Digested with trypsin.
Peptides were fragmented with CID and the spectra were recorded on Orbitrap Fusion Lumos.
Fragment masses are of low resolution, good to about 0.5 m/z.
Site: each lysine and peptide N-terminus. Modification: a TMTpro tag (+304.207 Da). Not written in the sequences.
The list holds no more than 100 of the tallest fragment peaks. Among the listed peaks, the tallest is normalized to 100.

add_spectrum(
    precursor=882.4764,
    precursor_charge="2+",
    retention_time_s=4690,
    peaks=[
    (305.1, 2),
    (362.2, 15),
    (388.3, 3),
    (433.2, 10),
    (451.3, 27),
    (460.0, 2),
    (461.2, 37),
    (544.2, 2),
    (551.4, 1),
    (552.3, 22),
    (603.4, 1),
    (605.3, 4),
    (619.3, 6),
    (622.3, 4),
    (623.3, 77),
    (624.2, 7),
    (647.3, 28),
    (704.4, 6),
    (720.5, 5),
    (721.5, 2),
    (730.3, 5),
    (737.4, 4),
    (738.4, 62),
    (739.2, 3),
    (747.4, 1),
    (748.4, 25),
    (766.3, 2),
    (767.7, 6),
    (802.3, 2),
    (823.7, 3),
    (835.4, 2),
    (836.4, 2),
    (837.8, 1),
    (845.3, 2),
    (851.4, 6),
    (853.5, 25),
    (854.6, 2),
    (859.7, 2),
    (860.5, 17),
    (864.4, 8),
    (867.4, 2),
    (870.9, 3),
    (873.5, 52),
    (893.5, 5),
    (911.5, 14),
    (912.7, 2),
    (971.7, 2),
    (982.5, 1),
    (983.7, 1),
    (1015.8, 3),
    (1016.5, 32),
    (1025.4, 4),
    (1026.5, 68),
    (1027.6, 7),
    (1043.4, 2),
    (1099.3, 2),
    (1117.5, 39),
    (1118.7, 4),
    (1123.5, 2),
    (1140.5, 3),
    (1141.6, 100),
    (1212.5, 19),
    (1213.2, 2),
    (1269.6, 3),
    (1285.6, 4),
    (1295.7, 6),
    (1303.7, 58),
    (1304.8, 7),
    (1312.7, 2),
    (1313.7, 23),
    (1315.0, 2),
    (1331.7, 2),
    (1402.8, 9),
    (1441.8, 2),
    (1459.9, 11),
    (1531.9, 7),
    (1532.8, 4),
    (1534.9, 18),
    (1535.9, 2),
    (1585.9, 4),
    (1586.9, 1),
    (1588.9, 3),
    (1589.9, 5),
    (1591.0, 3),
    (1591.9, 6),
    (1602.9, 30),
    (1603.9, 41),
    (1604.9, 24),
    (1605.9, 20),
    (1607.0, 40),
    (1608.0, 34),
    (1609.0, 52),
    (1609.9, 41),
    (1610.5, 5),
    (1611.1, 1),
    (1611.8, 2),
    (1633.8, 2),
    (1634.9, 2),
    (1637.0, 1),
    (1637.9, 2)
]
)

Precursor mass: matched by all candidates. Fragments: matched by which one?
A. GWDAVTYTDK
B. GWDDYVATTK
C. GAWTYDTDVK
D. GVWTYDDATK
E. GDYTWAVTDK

D; GVWTYDDATK.

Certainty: confident, 99%
Peak labels:
- y1, 451.3
- y2, 552.3
- y3, 623.3
- y4, 738.4
- y5, 853.5
- y6, 1016.5
- y7, 1117.5
- y8, 1303.7
- y9, 1402.8
- b1, 362.2
- b2, 461.2
- b3, 647.3
- b4, 748.4
- b5, 911.5
- b6, 1026.5
- b7, 1141.6
- b8, 1212.5
- b9, 1313.7
- y3-H2O, 605.3
- y5-H2O, 835.4
- y5-NH3, 836.4
- b4-H2O, 730.3
- b5-H2O, 893.5
- b7-H2O, 1123.5
- a3, 619.3
- a2 or y1-H2O, 433.2
- p-H2O²⁺, 873.5
- y3 isotope, 624.2
- y4 isotope, 739.2
- y5 isotope, 854.6
- b5 isotope, 912.7
- b6 isotope, 1027.6
- y7 isotope, 1118.7
- y8 isotope, 1304.8